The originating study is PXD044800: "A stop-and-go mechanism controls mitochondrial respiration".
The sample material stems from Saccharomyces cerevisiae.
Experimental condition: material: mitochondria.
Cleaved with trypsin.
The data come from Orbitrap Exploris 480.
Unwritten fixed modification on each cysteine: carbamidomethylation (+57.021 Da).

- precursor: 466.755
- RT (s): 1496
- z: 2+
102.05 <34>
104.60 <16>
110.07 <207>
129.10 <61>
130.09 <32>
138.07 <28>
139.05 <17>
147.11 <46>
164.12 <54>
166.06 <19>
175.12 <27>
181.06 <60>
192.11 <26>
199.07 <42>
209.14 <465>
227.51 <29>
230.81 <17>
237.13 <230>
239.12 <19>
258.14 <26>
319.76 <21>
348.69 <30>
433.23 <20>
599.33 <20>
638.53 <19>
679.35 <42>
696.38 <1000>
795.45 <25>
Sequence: HVPGPAQAR (near certain, 98%)
PTMs: none | Elemental formula: C40H65N15O11 | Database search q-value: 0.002 | From protein: Protein PET122, mitochondrial (PET122, P10355) | Taxon: Saccharomyces cerevisiae | Peptide ends: one end was not made by the enzyme | Order taken from the database: G4-A8
Interpreted peaks:
175.12  y1
599.33  y6
696.38  y7
348.69  y7^2+
795.45  y8
237.13  b2
679.35  y7-NH3
209.14  a2
110.07  immonium H